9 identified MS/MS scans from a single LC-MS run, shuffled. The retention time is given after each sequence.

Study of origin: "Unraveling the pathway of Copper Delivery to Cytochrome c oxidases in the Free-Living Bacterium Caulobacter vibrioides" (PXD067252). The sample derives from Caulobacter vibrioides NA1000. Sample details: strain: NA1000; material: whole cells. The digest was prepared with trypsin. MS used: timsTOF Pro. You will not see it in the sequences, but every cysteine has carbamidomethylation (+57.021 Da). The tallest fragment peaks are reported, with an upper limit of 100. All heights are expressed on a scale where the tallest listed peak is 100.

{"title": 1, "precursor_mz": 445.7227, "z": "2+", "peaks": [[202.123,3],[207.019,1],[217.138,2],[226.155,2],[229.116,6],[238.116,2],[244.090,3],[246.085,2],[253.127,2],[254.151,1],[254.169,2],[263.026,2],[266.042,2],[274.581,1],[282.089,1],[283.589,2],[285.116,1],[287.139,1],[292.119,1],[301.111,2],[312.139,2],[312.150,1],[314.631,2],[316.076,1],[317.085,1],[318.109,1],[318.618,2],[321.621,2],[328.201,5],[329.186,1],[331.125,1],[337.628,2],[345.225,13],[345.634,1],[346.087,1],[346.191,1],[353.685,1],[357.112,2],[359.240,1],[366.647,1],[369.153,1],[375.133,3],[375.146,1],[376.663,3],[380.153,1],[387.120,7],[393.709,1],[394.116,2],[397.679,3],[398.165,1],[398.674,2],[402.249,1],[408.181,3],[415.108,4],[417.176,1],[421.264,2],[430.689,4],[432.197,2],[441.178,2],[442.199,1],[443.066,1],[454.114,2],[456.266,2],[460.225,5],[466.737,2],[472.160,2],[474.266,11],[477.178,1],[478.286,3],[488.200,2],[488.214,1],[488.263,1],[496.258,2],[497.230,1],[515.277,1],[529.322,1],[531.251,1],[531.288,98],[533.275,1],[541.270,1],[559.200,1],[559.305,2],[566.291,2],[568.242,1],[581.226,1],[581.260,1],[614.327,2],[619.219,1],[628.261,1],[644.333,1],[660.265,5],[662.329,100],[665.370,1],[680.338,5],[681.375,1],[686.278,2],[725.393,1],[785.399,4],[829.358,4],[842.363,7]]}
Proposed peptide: DLMGEGIR (99%)
Peak annotations: 229.116 b2 | 318.109 int. MGE | 328.201 y3-NH3 | 345.225 y3 | 375.133 int. MGEG | 417.176 b4 | 474.266 y4 | 531.288 y5 | 662.329 y6
tR = 28.9 min

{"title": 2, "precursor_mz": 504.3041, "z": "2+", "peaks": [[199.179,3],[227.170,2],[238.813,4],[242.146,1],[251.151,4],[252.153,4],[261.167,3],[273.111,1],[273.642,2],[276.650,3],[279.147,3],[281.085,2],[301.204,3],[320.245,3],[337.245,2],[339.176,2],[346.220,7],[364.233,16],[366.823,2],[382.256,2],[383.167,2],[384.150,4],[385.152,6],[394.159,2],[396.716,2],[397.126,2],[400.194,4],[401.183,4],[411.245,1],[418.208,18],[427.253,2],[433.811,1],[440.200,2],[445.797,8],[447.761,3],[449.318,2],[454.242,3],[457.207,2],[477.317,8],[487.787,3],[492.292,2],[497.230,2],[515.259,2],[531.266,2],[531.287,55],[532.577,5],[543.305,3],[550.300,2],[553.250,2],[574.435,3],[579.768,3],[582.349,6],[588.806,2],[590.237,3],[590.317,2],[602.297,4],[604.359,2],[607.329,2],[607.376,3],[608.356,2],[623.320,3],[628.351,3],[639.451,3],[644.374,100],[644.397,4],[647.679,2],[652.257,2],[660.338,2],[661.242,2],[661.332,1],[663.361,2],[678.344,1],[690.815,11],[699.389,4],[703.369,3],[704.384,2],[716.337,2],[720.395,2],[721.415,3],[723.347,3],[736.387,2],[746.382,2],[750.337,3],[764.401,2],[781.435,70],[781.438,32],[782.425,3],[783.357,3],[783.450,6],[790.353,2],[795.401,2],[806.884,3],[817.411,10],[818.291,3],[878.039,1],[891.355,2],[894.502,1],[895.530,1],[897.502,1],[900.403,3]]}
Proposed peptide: ILHLIQDR (99%)
Peak annotations: 199.179 a2 | 251.151 int. LH | 346.220 b3-H2O | 364.233 b3 | 400.194 y3-H2O | 401.183 y3-NH3 | 418.208 y3 | 447.761 y7^2 | 477.317 b4 | 492.292 int. HLIQ | 531.287 y4 | 644.374 y5 | 764.401 y6-NH3 | 781.435 y6 | 894.502 y7
tR = 27.5 min

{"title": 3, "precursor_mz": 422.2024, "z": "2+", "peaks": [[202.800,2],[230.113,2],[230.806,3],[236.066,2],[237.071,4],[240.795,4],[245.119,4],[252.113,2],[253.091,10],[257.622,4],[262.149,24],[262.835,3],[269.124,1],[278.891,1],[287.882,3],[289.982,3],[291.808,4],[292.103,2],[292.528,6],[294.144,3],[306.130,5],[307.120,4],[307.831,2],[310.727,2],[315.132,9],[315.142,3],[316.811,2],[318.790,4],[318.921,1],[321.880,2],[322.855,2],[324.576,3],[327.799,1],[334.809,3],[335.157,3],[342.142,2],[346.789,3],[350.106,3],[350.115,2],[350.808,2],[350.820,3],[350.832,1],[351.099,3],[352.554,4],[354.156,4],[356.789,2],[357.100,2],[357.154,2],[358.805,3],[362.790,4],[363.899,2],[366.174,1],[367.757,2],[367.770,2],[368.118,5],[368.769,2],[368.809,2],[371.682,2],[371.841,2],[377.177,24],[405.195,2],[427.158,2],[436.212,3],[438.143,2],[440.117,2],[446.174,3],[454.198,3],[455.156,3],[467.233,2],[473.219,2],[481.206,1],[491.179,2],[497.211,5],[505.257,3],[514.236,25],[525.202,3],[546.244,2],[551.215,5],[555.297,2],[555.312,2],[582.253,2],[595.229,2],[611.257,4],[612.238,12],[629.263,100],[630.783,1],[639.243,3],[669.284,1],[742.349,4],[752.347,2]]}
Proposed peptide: TIDHDSR (99%)
Peak annotations: 253.091 int. DH | 257.622 y4^2 | 262.149 y2 | 306.130 y5-H2O^2 | 315.132 y5^2 | 366.174 int. IDH | 368.118 int. DHD | 371.682 y6^2 | 377.177 y3 | 467.233 b4 | 481.206 int. IDHD | 497.211 y4-NH3 | 514.236 y4 | 582.253 b5 | 611.257 y5-H2O | 612.238 y5-NH3 | 629.263 y5 | 669.284 b6 | 742.349 y6
tR = 5.8 min

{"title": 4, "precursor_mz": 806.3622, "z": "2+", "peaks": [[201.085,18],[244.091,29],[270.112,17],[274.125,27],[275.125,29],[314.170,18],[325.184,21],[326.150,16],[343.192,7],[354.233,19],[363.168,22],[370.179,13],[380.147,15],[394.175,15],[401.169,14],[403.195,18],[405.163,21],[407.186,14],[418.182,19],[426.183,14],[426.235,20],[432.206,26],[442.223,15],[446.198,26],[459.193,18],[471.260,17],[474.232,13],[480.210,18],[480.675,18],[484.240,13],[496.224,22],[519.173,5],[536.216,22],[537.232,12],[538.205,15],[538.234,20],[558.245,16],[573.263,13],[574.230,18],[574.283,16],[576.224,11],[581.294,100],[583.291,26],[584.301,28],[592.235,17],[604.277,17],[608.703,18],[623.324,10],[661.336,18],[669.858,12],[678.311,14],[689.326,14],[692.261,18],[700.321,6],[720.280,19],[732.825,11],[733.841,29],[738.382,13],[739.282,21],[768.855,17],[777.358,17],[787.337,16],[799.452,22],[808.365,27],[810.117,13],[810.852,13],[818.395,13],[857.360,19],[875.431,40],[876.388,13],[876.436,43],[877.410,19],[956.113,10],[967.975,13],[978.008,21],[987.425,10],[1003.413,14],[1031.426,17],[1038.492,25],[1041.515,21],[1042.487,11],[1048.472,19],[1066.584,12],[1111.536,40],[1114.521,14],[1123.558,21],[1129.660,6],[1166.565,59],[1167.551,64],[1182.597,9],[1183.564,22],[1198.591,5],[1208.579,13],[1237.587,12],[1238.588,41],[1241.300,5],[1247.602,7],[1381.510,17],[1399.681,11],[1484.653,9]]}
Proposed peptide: GADMAGAYFFPYSSK (99%)
Peak annotations: 244.091 b3 | 484.240 y4 | 574.230 b7 | 581.294 y5 | 875.431 y7 | 876.436 y7+i | 1031.426 b10 | 1038.492 y8 | 1237.587 y11
tR = 39.6 min

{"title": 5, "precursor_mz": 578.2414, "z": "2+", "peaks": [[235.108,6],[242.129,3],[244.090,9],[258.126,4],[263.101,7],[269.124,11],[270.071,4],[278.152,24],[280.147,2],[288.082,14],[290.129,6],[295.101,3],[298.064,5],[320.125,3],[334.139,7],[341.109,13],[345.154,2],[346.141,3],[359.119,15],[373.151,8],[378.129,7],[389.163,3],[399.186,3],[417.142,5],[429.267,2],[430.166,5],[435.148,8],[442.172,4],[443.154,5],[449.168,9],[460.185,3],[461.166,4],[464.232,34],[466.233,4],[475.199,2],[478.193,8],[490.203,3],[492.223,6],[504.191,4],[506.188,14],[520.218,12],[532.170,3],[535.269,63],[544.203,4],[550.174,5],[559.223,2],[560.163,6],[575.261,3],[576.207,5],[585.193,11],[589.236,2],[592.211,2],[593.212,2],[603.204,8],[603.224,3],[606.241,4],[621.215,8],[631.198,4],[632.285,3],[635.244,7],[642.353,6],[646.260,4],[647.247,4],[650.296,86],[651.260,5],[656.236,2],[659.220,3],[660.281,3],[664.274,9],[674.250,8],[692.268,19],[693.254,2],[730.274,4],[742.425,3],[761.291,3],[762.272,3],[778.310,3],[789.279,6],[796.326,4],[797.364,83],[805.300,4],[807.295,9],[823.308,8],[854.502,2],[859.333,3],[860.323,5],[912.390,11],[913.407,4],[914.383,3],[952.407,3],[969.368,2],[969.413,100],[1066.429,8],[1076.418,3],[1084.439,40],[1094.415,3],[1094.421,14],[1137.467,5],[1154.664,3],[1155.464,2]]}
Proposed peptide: ADGDFDAWMK (99%)
Peak annotations: 235.108 int. DF-CO | 244.090 b3 | 263.101 int. DF | 278.152 y2 | 288.082 int. DGD | 320.125 int. GDF | 334.139 int. FDA | 341.109 b4-H2O | 359.119 b4 | 373.151 int. DAW | 378.129 int. DFD | 389.163 int. AWM | 399.186 y6^2 | 435.148 int. DGDF | 449.168 int. DFDA | 464.232 y3 | 478.193 a5 | 504.191 int. DAWM | 506.188 b5 | 520.218 int. FDAW | 535.269 y4 | 603.204 b6-H2O | 621.215 b6 | 632.285 y5-H2O | 650.296 y5 | 797.364 y6 | 860.323 b8-H2O | 912.390 y7 | 969.413 y8 | 1066.429 y9-H2O | 1084.439 y9
tR = 36.0 min

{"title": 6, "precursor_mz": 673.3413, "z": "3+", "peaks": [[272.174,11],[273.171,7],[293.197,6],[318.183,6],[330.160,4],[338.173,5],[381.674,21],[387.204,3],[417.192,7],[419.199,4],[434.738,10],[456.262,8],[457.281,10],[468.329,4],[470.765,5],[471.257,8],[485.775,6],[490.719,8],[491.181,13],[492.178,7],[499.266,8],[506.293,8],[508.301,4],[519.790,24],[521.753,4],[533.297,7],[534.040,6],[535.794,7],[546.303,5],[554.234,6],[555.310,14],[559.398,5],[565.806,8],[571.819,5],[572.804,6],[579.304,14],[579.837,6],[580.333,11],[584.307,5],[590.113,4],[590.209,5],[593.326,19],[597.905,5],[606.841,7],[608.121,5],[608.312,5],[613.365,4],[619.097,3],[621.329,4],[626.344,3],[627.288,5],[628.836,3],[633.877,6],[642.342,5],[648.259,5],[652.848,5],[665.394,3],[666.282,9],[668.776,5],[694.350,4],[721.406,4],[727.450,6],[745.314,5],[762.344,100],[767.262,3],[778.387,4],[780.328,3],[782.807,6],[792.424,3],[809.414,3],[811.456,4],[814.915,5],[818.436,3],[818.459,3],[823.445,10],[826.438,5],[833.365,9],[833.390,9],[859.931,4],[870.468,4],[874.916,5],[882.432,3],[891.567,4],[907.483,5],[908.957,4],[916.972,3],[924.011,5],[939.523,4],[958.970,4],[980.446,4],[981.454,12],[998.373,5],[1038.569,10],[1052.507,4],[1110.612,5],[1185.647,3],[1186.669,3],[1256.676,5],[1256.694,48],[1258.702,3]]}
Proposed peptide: LKDHNLFVAFAPYDDPR (99%)
Peak annotations: 272.174 y2 | 318.183 int. FVA | 381.674 y6^2 | 387.204 y3 | 417.192 y7^2 | 434.738 b7^2 | 490.719 y8^2 | 491.181 int. PYDD | 519.790 b9^2 | 593.326 b10^2 | 608.312 b5 | 628.836 b11^2 | 648.259 y5-NH3 | 721.406 b6 | 745.314 y6-NH3 | 762.344 y6 | 833.390 y7 | 980.446 y8 | 1038.569 b9 | 1185.647 b10 | 1256.676 b11
tR = 38.1 min

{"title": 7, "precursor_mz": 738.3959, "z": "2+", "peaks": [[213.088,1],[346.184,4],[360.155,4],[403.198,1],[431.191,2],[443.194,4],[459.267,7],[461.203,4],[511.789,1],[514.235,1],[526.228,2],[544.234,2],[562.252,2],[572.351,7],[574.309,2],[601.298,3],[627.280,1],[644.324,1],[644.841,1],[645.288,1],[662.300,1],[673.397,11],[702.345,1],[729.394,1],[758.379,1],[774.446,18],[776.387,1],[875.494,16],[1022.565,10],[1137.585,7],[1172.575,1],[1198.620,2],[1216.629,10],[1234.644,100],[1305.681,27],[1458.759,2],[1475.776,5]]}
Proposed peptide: GLAPDFTTTLLNGR (99%)
Peak annotations: 213.088 int. PD | 346.184 y3 | 360.155 int. PDF | 431.191 int. APDF | 459.267 y4 | 461.203 int. PDFT | 511.789 y9^2 | 562.252 int. PDFTT | 572.351 y5 | 601.298 b6 | 673.397 y6 | 702.345 b7 | 729.394 precursor-H2O^2 | 774.446 y7 | 875.494 y8 | 1022.565 y9 | 1137.585 y10 | 1216.629 y11-H2O | 1234.644 y11 | 1305.681 y12 | 1475.776 precursor
tR = 41.2 min

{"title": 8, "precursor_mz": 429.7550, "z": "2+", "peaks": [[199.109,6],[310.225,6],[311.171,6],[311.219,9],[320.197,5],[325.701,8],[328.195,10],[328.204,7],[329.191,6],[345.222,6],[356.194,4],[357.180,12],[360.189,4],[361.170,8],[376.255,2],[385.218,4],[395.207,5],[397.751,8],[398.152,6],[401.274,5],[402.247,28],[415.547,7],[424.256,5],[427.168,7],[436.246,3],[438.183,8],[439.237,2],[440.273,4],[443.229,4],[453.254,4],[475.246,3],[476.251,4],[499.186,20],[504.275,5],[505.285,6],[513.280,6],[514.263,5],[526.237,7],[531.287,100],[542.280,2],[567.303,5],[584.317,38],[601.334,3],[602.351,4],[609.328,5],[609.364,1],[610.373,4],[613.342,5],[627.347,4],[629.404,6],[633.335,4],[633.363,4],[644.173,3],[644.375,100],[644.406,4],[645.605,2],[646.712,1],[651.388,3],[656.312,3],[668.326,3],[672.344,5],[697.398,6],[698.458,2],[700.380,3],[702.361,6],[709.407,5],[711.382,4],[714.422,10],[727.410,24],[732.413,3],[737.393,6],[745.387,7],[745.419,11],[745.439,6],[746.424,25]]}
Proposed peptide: LTLEGGLR (99%)
Peak annotations: 328.195 y3-NH3 | 345.222 y3 | 385.218 y4-NH3 | 402.247 y4 | 513.280 y5-H2O | 514.263 y5-NH3 | 531.287 y5 | 627.347 y6-NH3 | 644.375 y6 | 727.410 y7-H2O | 745.419 y7
tR = 29.9 min

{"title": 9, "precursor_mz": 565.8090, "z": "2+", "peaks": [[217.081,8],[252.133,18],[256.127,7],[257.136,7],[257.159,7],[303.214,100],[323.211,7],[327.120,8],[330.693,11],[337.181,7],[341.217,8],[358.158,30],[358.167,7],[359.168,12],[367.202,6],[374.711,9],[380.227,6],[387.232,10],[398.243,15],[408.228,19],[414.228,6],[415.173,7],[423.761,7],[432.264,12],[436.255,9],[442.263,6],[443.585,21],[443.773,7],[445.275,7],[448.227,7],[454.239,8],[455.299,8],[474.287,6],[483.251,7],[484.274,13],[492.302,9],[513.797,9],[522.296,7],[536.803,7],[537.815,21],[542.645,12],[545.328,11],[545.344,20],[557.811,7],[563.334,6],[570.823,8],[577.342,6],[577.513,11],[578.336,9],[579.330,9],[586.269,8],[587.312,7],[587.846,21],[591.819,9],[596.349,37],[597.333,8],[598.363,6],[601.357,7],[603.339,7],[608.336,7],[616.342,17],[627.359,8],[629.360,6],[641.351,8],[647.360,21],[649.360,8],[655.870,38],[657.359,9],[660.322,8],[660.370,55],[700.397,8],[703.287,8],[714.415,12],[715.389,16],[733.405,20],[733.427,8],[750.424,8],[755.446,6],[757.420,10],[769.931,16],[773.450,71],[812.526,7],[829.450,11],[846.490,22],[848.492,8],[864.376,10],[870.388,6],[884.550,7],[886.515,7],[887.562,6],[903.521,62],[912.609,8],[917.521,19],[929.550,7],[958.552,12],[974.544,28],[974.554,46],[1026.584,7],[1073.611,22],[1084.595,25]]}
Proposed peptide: DELIDLEKR (99%)
Peak annotations: 217.081 a2 | 303.214 y2 | 330.693 y5^2 | 358.158 b3 | 387.232 y6^2 | 432.264 y3 | 443.773 y7^2 | 545.344 y4 | 586.269 b5 | 660.370 y5 | 755.446 y6-H2O | 773.450 y6
tR = 30.1 min